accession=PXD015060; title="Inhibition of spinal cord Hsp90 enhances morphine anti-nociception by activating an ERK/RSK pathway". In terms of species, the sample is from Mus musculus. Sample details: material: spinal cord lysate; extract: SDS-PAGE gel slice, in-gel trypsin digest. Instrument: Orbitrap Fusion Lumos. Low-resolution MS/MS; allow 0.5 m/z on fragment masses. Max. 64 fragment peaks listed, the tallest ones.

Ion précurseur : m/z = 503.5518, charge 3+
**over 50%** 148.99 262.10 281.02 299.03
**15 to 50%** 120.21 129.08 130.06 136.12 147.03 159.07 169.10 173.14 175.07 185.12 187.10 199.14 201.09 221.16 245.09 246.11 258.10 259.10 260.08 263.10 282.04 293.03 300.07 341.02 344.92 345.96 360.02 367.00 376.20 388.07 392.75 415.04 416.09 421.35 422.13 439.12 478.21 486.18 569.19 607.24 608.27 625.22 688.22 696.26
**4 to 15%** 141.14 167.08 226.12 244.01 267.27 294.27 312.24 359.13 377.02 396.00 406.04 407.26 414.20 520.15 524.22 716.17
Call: YEEM(ox)FPAFTDSR (prob. 99%)
PTMs: oxidation on M4 | Mass error: +3.1 ppm | Explained intensity: 28% | Backbone bonds with an ion: 9 of 11 | Protein match: Beta-soluble NSF attachment protein (Napb, P28663) | Measured neutral mass: 1507.634 Da | Order not fixed by the main ion series: Y1-E2, T9-D10
Explained peaks: 136.12 imm. Y; 175.07 y1; 245.09 y2-17; 262.10 y2; 293.03 b2; 359.13 y3-18; 422.13 b3; 478.21 y4; 569.19 b4; 607.24 y5-18; 608.27 y5-17; 625.22 y5; 696.26 y6; 716.17 b5